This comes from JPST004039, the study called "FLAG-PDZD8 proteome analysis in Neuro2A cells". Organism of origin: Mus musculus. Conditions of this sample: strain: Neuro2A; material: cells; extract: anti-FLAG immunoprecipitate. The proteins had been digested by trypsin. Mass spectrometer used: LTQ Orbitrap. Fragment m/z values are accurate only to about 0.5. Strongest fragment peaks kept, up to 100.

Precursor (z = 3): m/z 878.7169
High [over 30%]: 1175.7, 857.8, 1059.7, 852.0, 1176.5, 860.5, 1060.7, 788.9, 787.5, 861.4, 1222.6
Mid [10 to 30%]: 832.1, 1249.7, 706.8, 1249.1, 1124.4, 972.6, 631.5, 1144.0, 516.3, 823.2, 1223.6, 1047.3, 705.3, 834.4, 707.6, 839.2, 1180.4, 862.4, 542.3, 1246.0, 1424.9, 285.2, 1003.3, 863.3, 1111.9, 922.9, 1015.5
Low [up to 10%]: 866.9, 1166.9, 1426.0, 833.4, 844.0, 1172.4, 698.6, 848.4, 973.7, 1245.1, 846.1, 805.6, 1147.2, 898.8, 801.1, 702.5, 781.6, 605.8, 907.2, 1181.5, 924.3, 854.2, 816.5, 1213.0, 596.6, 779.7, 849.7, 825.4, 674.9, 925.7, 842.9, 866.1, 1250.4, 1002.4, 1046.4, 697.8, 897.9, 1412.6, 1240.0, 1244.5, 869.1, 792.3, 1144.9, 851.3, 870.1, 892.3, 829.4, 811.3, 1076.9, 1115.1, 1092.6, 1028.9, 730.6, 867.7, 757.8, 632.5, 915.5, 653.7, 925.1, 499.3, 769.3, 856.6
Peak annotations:
- 516.3: y4+
- 631.5: y5+ +D
- 730.6: y6+ +V
- 787.5: y7+ +G
- 972.6: y9+ +GQ
- 1059.7: y10+ +S
- 1222.6: y11+ +Y
- 844.0: y15++
- 1047.3: y18++ +YKD
- 1111.9: y19++ +E
- 1147.2: y20++ +A
- 1175.7: y21++ +G
- 1249.1: y22++ +F
- 285.2: b2+ +HF
- 542.3: b5+ +GAE
- 705.3: b6+ +Y
- 605.8: b10++
- 1412.6: b12+ +SD
- 706.8: b12++
- 832.1: b14++ +YS
- 860.5: b15++ +G
- 924.3: b16++ +Q
- 1002.4: b18++ +GV
- 1180.4: b21++ +DQL
- 816.5: b7-NH3+
- 697.8: b12-H2O++
- 1115.1: b20-H2O++
- 833.4: b7+ or y22+++
- 632.5: y5+ isotope
- 973.7: y9+ isotope
- 1060.7: y10+ isotope
- 1223.6: y11+ isotope
Ranked matches:
  HFGAEYKDM[Oxidation]DSDYSGQGVDQLQK (prob. 0.99)
PTMs: oxidation on M9
Calculated monoisotopic mass: 2633.1340 Da
Error: -1.9 ppm
Share of listed intensity explained: 44%
Bonds covered: 17 of 22
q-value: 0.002
Organism: Mus musculus
Order not shown by the fragments: K7-D8, M9-D10, S11-D12, Q20-L21, Q22-K23